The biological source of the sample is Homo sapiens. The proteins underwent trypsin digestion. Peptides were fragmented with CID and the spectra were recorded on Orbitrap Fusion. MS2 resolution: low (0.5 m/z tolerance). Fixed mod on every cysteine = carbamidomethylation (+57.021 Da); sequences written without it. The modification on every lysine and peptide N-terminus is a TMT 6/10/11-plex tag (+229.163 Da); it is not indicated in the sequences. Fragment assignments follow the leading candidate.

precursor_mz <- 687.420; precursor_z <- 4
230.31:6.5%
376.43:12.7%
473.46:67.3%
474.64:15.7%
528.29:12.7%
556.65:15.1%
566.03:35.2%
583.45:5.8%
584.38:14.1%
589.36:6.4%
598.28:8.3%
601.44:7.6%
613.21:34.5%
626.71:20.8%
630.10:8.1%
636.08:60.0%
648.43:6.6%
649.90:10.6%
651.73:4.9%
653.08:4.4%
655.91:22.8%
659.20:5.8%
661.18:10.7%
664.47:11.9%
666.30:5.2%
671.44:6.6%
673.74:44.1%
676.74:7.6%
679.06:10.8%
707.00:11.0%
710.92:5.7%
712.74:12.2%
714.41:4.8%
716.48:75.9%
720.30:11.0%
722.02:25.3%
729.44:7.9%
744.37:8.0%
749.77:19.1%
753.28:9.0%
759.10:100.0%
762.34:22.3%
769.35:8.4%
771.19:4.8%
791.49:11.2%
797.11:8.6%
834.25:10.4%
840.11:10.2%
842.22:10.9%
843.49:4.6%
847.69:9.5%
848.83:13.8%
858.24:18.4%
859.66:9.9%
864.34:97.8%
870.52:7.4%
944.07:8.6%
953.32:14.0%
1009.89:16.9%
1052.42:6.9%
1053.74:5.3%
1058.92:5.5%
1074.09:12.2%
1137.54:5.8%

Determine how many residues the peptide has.
Its length is 15 residues.

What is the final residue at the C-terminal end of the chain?
The residue is lysine (K).

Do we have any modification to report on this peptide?
No modification to report.

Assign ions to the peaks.
| m/z | ion |
|---|---|
| 376.43 | y1 |
| 473.46 | y2 |
| 474.64 | y2 iso1 |
| 528.29 | b7³⁺ |
| 566.03 | b8³⁺ |
| 584.38 | y3-NH3 |
| 589.36 | b3 |
| 598.28 | b9³⁺ |
| 601.44 | y3 |
| 613.21 | b6²⁺ |
| 636.08 | b10³⁺ |
| 673.74 | b11³⁺ |
| 716.48 | b12³⁺ |
| 720.30 | y12³⁺ |
| 729.44 | y4 |
| 759.10 | b13³⁺ |
| 762.34 | y9²⁺ |
| 791.49 | b7²⁺ or b14³⁺ |
| 797.11 | y14³⁺ |
| 944.07 | b10-H2O²⁺ |
| 953.32 | b10²⁺ |
| 1009.89 | b11²⁺ |
| 1074.09 | b12²⁺ |
| 1137.54 | b13²⁺ |

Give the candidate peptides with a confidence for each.
ETEYKDKIPLLQQPK
Confidence in the match: near certain

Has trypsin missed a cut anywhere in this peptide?
The count is 2, after K5 and K7.

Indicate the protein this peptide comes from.
Peptidyl-glycine alpha-amidating monooxygenase (PAM, P19021), residues 364 to 378.

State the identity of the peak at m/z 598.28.
At m/z 598.28 the ion is b9³⁺, which denotes the first 9 residues (ETEYKDKIP), charge 3+.

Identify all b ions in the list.
b3, b6, b7, b8, b9, b10, b11, b12 and b13.